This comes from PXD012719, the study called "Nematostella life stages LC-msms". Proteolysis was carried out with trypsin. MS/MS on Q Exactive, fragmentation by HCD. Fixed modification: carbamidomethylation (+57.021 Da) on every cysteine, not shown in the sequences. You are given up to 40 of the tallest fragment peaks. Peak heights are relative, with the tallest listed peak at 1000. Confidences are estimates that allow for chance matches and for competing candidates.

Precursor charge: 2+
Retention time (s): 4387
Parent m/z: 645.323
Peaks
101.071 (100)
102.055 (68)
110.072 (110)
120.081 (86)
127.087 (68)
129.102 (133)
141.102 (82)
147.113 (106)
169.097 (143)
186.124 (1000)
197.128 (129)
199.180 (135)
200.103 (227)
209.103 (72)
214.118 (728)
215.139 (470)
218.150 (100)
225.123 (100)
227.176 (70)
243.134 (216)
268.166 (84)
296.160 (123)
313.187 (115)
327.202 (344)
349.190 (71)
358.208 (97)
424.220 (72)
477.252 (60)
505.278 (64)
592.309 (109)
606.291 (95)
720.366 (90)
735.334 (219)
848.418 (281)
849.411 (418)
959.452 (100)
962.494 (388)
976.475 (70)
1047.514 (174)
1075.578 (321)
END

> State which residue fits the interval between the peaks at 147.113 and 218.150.
Gap: 71.037 | Match: alanine (A) | Residue mass: 71.037

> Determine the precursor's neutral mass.
From (m/z − 1.00728) × 2 we get 1288.631 Da.

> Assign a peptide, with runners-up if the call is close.
ELAQLEEQMAK (99%)

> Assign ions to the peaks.
101.071 is Q immonium | 102.055 is a1 | 129.102 is y1-H2O | 147.113 is y1 | 215.139 is a2 | 218.150 is y2 | 225.123 is b2-H2O | 243.134 is b2 | 296.160 is b3-H2O | 313.187 is internal LAQ | 349.190 is y3 | 424.220 is b4-H2O | 477.252 is y4 | 606.291 is y5 | 735.334 is y6 | 848.418 is y7 | 959.452 is y8-NH3 | 976.475 is y8 | 1047.514 is y9